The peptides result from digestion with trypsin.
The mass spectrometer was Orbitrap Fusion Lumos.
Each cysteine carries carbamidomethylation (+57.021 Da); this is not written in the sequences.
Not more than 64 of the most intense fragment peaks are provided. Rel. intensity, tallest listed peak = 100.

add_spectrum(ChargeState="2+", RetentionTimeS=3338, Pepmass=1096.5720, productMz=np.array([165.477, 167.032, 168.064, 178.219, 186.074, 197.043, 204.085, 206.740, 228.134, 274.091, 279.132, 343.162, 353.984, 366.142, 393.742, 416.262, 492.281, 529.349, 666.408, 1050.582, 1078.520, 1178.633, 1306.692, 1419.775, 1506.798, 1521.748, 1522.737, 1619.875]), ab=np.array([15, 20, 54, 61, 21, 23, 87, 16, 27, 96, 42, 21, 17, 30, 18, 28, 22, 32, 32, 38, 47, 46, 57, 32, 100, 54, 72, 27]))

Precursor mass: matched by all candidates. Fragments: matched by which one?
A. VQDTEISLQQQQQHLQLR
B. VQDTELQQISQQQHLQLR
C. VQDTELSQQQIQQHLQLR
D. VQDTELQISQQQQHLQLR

A, namely VQDTEISLQQQQQHLQLR. How many b and y ions match? 11 for A, 8 for B, 8 for C and 9 for D.

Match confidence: 99%
Fragment annotation: {"b2": 228.134, "b3": 343.162, "y3": 416.262, "y4": 529.349, "y5": 666.408, "y8": 1050.582, "y9": 1178.633, "y10": 1306.692, "y11": 1419.775, "y12": 1506.798, "y13": 1619.875}